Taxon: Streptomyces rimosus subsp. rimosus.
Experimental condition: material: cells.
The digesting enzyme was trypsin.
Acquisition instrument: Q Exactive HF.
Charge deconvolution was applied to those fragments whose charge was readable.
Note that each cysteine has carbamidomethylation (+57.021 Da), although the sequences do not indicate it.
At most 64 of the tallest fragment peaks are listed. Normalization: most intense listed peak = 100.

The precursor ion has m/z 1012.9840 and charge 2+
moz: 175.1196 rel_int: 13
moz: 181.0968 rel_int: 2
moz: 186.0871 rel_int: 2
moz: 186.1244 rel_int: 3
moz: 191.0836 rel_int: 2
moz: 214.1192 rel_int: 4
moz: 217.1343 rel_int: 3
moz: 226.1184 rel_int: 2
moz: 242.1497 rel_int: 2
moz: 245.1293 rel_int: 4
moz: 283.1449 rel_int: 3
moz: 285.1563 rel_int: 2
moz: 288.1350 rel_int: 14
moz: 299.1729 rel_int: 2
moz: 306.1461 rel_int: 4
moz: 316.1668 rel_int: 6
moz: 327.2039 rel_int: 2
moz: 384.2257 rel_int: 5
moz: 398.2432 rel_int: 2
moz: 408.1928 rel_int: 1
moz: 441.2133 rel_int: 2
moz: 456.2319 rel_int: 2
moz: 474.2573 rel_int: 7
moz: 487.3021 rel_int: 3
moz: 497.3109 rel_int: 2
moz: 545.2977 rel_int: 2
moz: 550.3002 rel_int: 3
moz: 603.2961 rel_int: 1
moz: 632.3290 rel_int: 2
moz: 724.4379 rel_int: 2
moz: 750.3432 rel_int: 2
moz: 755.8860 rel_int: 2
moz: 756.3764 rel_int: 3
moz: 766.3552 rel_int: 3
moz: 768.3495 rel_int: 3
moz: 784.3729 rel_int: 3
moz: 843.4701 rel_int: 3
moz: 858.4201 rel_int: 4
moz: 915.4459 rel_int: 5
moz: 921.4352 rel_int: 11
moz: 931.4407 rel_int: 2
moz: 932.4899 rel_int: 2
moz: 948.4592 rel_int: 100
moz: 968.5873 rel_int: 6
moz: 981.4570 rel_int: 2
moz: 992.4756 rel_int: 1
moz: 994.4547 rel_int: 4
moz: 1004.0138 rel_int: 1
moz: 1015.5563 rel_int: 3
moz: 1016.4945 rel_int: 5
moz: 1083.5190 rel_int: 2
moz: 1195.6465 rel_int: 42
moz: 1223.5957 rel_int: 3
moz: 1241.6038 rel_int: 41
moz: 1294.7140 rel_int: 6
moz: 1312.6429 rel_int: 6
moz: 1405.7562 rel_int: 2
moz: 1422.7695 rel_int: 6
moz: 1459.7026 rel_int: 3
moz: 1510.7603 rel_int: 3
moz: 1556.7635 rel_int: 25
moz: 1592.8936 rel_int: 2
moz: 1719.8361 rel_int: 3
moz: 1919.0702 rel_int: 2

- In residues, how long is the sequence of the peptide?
  It contains 19 residues.

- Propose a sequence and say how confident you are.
  GTFYPFAPQTGPESAPTEK
Chance of being right: 99%

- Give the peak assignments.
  {"b3-H2O+": 288.14, "b3+": 306.15, "int(PFA)": 316.17, "int(FYP)": 408.19, "y4+": 474.26, "y5+": 545.30, "y6+": 632.33, "a7+": 756.38, "b7-H2O+": 766.36, "b7+": 784.37, "y8+": 858.42, "y9+": 915.45, "y10+": 1016.49, "y12-H2O+": 1223.60, "y12+": 1241.60, "y13+": 1312.64, "y14+": 1459.70, "y15+": 1556.76, "y16+": 1719.84}